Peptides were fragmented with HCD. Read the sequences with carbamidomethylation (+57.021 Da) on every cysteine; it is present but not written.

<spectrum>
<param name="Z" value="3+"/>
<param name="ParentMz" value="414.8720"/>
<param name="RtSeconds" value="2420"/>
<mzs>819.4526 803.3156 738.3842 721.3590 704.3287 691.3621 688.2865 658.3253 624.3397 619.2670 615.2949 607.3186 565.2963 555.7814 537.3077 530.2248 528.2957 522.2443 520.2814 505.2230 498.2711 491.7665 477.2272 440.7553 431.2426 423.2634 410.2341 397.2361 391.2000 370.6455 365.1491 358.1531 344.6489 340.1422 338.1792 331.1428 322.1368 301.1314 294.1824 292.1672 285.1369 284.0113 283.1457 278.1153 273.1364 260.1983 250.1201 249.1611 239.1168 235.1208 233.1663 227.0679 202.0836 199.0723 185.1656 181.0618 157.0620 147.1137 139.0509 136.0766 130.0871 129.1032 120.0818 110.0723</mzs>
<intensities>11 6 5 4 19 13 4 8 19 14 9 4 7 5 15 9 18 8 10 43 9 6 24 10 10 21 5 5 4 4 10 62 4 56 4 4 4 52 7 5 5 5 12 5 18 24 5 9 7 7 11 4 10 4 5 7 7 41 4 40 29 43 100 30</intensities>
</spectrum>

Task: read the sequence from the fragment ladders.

Neutral precursor mass: 1241.594 Da, from m/z 414.8720 at charge 3+.

From the C-terminus, the y series, with water plus one proton (19.018) as its origin:
y1 147.1137: +128.0959 = K
y2 260.1983: +113.0846 = L/I
y3 423.2634: +163.0651 = Y
y4 537.3077: +114.0443 = N
y5 624.3397: +87.0320 = S
y6 738.3842: +114.0445 = N
Subtracting the last y ion from MH+: 504.22 = an unassigned stretch

b ladder as read from the N-terminus, with a proton (1.007) as the base:
b2 301.1314: +300.1241 = a mass that would fit H + Y, or N + W
b3 358.1531: +57.0217 = G
b4 505.2230: +147.0699 = F
b5 619.2670: +114.0440 = N

What the steps support is [gap 300.1241]GFNSNYLK; they leave the rest open. L is written for L/I.

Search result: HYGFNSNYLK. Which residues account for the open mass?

300.1241: HY, 300.122 by calculation
Its calculated mass is 1241.583 Da, and the precursor gives 1241.594.

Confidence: very high, 99%
Explained peaks: Imm-H 110.07, Imm-F 120.08, y1-18 129.10, y1-17 130.09, Imm-Y 136.08, y1 147.11, int NS 202.08, int NY-28 250.12, y2 260.20, a2 273.14, int NY 278.12, b2 301.13, b3-18 340.14, b6-18^2 344.65, b3 358.15, int SNY 365.15, int NYL 391.20, y3 423.26, a4 477.23, b4 505.22, y4-17 520.28, y4 537.31, y5-17 607.32, b5 619.27, y5 624.34, b6-18 688.29, y6-17 721.36, y6 738.38, b7-17 803.32